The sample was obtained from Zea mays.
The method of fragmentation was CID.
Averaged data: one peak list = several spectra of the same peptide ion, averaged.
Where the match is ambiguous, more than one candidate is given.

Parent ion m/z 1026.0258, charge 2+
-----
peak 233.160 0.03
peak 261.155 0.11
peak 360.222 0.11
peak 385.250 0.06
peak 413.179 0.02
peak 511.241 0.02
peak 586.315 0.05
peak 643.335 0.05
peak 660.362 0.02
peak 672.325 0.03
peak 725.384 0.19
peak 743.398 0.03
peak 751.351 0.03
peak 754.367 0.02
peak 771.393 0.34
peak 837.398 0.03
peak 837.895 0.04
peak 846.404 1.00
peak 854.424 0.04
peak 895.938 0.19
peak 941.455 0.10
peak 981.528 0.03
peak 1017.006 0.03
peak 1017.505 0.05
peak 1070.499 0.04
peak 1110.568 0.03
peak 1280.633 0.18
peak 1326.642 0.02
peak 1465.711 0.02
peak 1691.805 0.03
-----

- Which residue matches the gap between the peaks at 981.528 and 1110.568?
  A residue mass of 129.043, that of glutamate (E), matches the observed gap of 129.040.

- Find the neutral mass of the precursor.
  2050.037 Da, from (m/z − 1.00728) × 2.

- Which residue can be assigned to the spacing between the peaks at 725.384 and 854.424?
  With a residue mass of 129.043, glutamate (E) matches the gap of 129.040.

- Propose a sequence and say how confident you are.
    IFVPEGQPLESEPNEPLR (99%)

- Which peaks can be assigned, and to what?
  {"233.160": "a2+", "261.155": "b2+", "360.222": "b3+", "385.250": "y3+", "586.315": "b5+", "643.335": "b6+", "725.384": "y6+", "743.398": "a7+", "754.367": "b7-NH3+", "771.393": "b7+", "837.398": "y7-NH3+", "837.895": "y15-NH3++", "846.404": "y15++", "854.424": "y7+", "895.938": "y16++", "941.455": "y8+", "981.528": "b9+", "1017.006": "precursor-H2O++", "1017.505": "precursor-NH3++", "1070.499": "y9+", "1110.568": "b10+", "1280.633": "y11+", "1326.642": "b12+", "1465.711": "y13+", "1691.805": "y15+"}

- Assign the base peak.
  The peak at m/z 846.404 is assigned to y15++, which represents the last 15 residues (PEGQPLESEPNEPLR), charge 2+.

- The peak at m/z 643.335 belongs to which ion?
  The peak at m/z 643.335 belongs to b6+, i.e. the first 6 residues (IFVPEG), charge 1+.

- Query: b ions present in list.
  b2, b3, b5, b6, b7, b9, b10 and b12.